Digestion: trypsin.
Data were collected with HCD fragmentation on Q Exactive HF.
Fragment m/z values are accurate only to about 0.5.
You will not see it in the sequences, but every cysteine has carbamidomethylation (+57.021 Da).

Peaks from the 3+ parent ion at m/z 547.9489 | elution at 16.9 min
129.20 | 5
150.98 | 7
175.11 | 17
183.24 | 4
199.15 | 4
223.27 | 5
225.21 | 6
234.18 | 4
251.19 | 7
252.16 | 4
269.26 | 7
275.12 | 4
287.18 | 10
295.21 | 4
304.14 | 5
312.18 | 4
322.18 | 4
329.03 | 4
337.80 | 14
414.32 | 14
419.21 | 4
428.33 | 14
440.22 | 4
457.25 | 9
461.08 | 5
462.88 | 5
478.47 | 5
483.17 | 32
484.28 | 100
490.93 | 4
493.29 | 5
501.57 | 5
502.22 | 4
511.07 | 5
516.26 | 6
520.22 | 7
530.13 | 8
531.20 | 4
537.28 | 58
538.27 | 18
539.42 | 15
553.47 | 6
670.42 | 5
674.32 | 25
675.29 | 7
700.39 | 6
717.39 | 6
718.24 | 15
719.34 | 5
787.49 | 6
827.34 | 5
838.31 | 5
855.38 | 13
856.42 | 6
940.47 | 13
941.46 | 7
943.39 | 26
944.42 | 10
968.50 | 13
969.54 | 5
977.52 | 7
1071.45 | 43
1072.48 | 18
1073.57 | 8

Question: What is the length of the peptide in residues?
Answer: 13 residues.

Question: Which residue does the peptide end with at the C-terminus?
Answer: R, that is, arginine.

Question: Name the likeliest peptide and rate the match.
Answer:
- FRPDTTHLHPQHR	very high, 99%

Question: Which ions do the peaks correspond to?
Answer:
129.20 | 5 [unassigned]
150.98 | 7 [unassigned]
175.11 | 17 [y(1)]
183.24 | 4 [unassigned]
199.15 | 4 [unassigned]
223.27 | 5 [unassigned]
225.21 | 6 [unassigned]
234.18 | 4 [unassigned]
251.19 | 7 [unassigned]
252.16 | 4 [unassigned]
269.26 | 7 [y(4)^2]
275.12 | 4 [unassigned]
287.18 | 10 [b(2)-NH3]
295.21 | 4 [unassigned]
304.14 | 5 [b(2)]
312.18 | 4 [y(2)]
322.18 | 4 [unassigned]
329.03 | 4 [unassigned]
337.80 | 14 [y(5)^2]
414.32 | 14 [unassigned]
419.21 | 4 [unassigned]
428.33 | 14 [b(7)^2]
440.22 | 4 [y(3)]
457.25 | 9 [unassigned]
461.08 | 5 [unassigned]
462.88 | 5 [y(7)^2]
478.47 | 5 [unassigned]
483.17 | 32 [unassigned]
484.28 | 100 [unassigned]
490.93 | 4 [unassigned]
493.29 | 5 [unassigned]
501.57 | 5 [unassigned]
502.22 | 4 [unassigned]
511.07 | 5 [unassigned]
516.26 | 6 [b(4)]
520.22 | 7 [y(4)-NH3]
530.13 | 8 [unassigned]
531.20 | 4 [unassigned]
537.28 | 58 [y(4)]
538.27 | 18 [y(4) iso1]
539.42 | 15 [unassigned]
553.47 | 6 [b(9)^2]
670.42 | 5 [unassigned]
674.32 | 25 [y(5)]
675.29 | 7 [y(5) iso1]
700.39 | 6 [unassigned]
717.39 | 6 [unassigned]
718.24 | 15 [b(6)]
719.34 | 5 [b(6) iso1]
787.49 | 6 [y(6)]
827.34 | 5 [unassigned]
838.31 | 5 [unassigned]
855.38 | 13 [b(7)]
856.42 | 6 [b(7) iso1]
940.47 | 13 [a(8)]
941.46 | 7 [unassigned]
943.39 | 26 [unassigned]
944.42 | 10 [unassigned]
968.50 | 13 [b(8)]
969.54 | 5 [b(8) iso1]
977.52 | 7 [unassigned]
1071.45 | 43 [unassigned]
1072.48 | 18 [unassigned]
1073.57 | 8 [unassigned]

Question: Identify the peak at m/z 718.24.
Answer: The annotation at m/z 718.24 is b(6), which stands for the first 6 residues (FRPDTT), charge 1+.